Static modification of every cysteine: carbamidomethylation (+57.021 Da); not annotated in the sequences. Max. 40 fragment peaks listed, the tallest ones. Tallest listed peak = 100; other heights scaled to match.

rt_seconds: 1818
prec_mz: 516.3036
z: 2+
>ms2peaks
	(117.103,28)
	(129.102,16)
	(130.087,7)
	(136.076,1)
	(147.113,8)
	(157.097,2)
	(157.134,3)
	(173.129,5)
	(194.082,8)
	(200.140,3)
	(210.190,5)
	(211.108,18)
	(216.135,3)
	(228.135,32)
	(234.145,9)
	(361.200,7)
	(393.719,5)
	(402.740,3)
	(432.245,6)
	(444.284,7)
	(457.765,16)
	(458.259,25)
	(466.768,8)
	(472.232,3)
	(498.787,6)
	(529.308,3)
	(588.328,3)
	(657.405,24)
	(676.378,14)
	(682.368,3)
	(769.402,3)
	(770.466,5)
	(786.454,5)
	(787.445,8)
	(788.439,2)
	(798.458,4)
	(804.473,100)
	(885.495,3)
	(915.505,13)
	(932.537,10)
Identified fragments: y1 at 147.113; y2 at 234.145; y4 at 444.284; y6 at 657.405; y7 at 804.473; y7^2 at 402.740; y8 at 932.537; y8^2 at 466.768; b2 at 228.135; b5 at 588.328; b7 at 798.458; b8 at 885.495; y1-H2O at 129.102; y1-NH3 at 130.087; y2-H2O at 216.135; y7-NH3 at 787.445; y8-NH3 at 915.505; y8-H2O^2 at 457.765; y8-NH3^2 at 458.259; b2-NH3 at 211.108; a2 at 200.140; a7 at 770.466; internal FGR at 361.200
Candidate: VQFGRPLSK
Match confidence: 99%
Calculated mass: 1030.5924 Da; Mass error: +0.3 ppm; Intensity explained: 77%; Protein: Butyryl-CoA dehydrogenase (bcd2, Q18AQ1); Position in protein: 268-276; Precursor neutral mass: 1030.593 Da

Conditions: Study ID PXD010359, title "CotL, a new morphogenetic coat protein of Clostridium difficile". In terms of species, the sample is from Clostridioides difficile 630. Recorded for this sample: strain: 630; material: spores; extract: total spore proteins, urea 8 M. Peptides were generated by digestion with trypsin. Mass spectrometer: Q Exactive HF. Fragmentation method: HCD.